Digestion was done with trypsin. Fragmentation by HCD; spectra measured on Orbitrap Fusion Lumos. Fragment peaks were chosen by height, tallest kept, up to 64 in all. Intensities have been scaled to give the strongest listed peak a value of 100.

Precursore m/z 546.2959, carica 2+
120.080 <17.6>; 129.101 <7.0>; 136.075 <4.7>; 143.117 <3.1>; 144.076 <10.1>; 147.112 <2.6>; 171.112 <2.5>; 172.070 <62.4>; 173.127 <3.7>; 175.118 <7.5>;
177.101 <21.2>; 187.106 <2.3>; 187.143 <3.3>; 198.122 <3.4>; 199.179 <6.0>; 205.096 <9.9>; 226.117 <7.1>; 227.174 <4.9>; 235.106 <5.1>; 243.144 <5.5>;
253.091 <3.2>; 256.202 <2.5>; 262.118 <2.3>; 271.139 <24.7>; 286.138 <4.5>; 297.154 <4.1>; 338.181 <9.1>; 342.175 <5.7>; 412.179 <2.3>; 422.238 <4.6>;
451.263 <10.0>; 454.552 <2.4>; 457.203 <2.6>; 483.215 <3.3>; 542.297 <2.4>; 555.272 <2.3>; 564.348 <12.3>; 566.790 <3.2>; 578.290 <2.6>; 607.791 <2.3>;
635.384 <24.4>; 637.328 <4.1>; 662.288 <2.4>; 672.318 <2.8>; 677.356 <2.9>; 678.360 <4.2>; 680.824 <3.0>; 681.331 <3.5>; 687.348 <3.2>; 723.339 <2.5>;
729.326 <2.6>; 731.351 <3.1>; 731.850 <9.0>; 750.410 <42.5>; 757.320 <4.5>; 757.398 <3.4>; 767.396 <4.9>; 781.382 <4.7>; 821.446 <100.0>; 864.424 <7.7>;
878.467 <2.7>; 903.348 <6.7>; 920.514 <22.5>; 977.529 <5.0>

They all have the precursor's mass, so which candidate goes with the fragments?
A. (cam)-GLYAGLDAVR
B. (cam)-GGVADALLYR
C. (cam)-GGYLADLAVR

The peptide is (cam)-GGVADALLYR (B). Matched b and y ions: 2 for A, 13 for B and 4 for C.

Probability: 0.90
Assigned peaks:
y7: 821.446
b2: 172.070
y6: 750.410
b3: 271.139
y5: 635.384
y8: 920.514
y4: 564.348
a2: 144.076
y3: 451.263
y2: 338.181
y1: 175.118
LL-CO internal: 199.179
b4: 342.175
a3: 243.144
y9: 977.529
LL internal: 227.174
Y immonium: 136.075
VAD internal: 286.138
VA-CO internal: 143.117
b5: 457.203
VA internal: 171.112